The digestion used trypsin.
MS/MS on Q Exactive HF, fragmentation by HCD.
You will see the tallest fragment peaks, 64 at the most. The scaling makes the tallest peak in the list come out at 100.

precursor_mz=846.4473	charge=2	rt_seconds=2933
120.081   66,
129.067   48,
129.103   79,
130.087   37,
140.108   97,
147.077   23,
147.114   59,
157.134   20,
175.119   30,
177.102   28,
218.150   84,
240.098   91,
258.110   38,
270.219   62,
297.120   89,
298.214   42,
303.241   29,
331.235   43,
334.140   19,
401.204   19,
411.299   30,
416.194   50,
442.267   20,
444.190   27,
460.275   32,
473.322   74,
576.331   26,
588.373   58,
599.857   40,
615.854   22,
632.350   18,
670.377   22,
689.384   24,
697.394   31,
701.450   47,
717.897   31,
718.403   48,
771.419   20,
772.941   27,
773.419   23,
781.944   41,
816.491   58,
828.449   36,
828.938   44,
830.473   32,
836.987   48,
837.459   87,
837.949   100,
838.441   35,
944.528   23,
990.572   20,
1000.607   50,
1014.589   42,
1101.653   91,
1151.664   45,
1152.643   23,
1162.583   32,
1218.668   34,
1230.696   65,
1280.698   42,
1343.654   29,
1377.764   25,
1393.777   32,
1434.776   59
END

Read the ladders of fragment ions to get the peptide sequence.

Taking the precursor at m/z 846.4473 with its charge of 2+, we get a neutral mass of 1690.880 Da.

Reading from the C-terminal end, the y series starts at water plus a proton (19.018):
y1 147.114: +128.096 = K
y2 218.150: +71.036 = A
y3 331.235: +113.085 = L/I
y4 460.275: +129.040 = E
y5 588.373: +128.098 = K
y6 701.450: +113.077 = L/I
y7 816.491: +115.041 = D
y? 1000.607: +184.116 = possibly A + L/I
y? 1101.653: +101.046 = T
y? 1230.696: +129.043 = E
y? 1377.764: +147.068 = F
y? 1434.776: +57.012 = G
Remainder from the last y ion to MH+: 257.11 = possibly A + W, or E + Q

From these steps alone: {257.11}GFET{184.116}DLKELAK. L is written for L/I.

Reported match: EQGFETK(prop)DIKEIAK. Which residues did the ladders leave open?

Gap 257.11 -> EQ (257.101)
Gap 184.116 -> K(prop) (184.121)
Calculated mass 1690.878 Da; observed 1690.880 Da.

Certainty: good, 90%
Annotated peaks: 120.081 is F immonium, 129.103 is y1-H2O, 130.087 is y1-NH3, 147.114 is y1, 218.150 is y2, 240.098 is b2-H2O, 258.110 is b2, 297.120 is b3-H2O, 331.235 is y3, 334.140 is internal GFE, 401.204 is internal TK(prop)D, 442.267 is y4-H2O, 444.190 is b4-H2O, 460.275 is y4, 588.373 is y5, 615.854 is y10(2+), 689.384 is y11(2+), 701.450 is y6, 717.897 is y12(2+), 718.403 is y12(2+) iso1, 773.419 is y13-NH3(2+), 816.491 is y7, 1000.607 is y8, 1101.653 is y9, 1230.696 is y10, 1343.654 is b11-H2O, 1377.764 is y11, 1434.776 is y12